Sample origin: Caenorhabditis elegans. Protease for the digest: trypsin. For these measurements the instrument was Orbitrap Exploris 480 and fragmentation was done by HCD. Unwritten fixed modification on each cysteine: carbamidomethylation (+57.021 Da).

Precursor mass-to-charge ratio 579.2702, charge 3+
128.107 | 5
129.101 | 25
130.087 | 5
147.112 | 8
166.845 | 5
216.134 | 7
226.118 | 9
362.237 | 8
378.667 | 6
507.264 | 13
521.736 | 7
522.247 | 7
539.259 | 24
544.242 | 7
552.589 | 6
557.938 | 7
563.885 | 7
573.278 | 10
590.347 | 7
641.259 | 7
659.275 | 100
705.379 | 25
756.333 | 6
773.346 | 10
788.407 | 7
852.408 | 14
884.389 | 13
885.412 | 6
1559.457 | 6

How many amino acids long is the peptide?
The peptide has 14 residues.

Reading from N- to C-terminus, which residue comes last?
Lysine (K)

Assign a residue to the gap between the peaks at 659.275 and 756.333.
The two peaks differ by 97.058; this matches proline (P), residue mass 97.053.

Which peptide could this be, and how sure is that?
#1 [Gln->pyro-Glu]-QRFEDPQM[Oxidation]DEVSKK | near certain, 99%

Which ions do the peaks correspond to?
129.101 y1-H2O, 130.087 y1-NH3, 147.112 y1, 216.134 internal SK, 226.118 internal PQ, 362.237 y3, 378.667 b6^2, 507.264 y9-CH4SO^2, 539.259 y9^2, 557.938 parent-CH4SO^3, 590.347 y5, 641.259 b5-H2O, 659.275 b5, 705.379 y6, 756.333 b6, 788.407 y7-CH4SO, 852.408 y7, 884.389 b7

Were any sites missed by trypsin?
2 found, after R2 and K13.

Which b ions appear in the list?
b5, b6 and b7.

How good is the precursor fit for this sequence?
The m/z calculates to 579.2700, so the error is +0.3 ppm.